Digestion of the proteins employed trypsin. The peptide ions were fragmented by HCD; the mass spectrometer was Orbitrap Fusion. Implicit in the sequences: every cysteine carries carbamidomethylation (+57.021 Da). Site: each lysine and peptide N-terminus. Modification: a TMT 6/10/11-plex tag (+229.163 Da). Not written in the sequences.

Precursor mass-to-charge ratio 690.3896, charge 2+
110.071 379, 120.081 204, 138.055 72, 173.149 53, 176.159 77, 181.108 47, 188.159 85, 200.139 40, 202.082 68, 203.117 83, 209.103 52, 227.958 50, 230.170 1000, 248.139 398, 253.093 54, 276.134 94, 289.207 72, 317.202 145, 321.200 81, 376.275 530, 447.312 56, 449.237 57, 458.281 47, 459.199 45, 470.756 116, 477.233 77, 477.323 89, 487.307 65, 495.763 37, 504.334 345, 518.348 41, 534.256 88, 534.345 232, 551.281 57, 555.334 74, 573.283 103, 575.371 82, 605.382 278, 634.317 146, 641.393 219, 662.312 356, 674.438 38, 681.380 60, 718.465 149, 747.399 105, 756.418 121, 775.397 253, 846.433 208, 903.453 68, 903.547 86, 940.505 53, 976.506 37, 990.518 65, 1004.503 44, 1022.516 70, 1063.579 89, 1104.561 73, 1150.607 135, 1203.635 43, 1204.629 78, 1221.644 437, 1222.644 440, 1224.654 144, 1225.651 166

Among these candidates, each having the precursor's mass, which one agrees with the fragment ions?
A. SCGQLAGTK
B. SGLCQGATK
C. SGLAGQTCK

A. b and y ions matched in the spectrum: 15 for A, 9 for B and 5 for C.

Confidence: 99%
Annotated peaks:
230.170  intact tag
289.207  a(1)
317.202  b(1)
376.275  y(1)
449.237  a(2)
459.199  int(CGQL)
477.233  b(2)
477.323  y(2)
534.256  b(3)
534.345  y(3)
605.382  y(4)
634.317  a(4)
662.312  b(4)
681.380  precursor-H2O^2
718.465  y(5)
747.399  a(5)
775.397  b(5)
846.433  b(6)
903.453  b(7)
903.547  y(7)
976.506  a(8)
1004.503  b(8)
1063.579  y(8)